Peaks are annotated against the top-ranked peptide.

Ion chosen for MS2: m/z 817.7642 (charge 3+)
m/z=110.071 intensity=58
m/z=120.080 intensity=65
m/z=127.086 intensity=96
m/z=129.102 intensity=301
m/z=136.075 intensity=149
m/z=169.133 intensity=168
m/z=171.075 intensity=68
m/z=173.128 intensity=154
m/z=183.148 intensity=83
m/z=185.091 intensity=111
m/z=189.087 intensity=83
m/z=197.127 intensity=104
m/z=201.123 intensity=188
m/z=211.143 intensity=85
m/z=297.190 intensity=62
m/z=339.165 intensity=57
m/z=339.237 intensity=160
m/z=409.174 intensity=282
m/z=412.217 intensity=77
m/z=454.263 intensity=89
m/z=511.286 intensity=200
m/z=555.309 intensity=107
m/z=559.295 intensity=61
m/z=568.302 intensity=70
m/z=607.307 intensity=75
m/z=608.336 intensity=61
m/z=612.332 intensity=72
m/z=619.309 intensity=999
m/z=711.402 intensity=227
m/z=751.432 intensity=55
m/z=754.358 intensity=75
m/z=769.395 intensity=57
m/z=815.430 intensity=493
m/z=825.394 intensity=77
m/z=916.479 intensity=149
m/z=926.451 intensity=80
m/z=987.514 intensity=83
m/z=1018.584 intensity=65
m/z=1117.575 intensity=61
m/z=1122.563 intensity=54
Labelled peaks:
m/z 409.174: y3 +KDM[+15.9949]
m/z 619.309: y5 +PI
m/z 815.430: y7 +PV
m/z 916.479: y8 +T
m/z 987.514: y9 +A
m/z 201.123: b2 +VT
m/z 612.332: b6
m/z 711.402: b7 +V
m/z 1018.584: b10 +PPL
m/z 555.309: y5-CH4SO
m/z 751.432: y7-CH4SO
m/z 173.128: a2
m/z 169.133: VP-CO internal
m/z 183.148: PL-CO internal
m/z 197.127: VP internal
m/z 211.143: PL internal
m/z 297.190: PAK internal
m/z 339.237: PIK internal
m/z 412.217: PAKD internal
m/z 454.263: PIKD internal
m/z 511.286: PAKDV internal
m/z 608.336: PAKDVP internal
Candidates:
* VTPAKDVPPLSETEATPVPIKDM[+15.9949] [fairly confident, 90%]
Formula: C108H179N25O37S; Error: +3.8 ppm; Intensity explained: 71%; Bonds covered: 9 of 22; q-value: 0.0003; Source protein: Microtubule-associated protein 4 (MAP4, P27816); Protein's organism: Homo sapiens; Measured neutral mass: 2450.271 Da; Residues the ladder does not order: V1-T2, P3-D6, P8-L10, S11-E14, P17-V18, P19-I20, K21-M23

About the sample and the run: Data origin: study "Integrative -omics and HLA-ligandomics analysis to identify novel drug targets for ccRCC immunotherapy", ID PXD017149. This sample is of Homo sapiens origin. Sample conditions: material: tumor tissue; clinical group: clear cell renal cell carcinoma; extract: HLA class II peptides (Tü39 and L243 immunoprecipitation). Keep in mind that nobody digested this sample with a protease before measuring it. Run on LTQ Orbitrap, fragmented with HCD.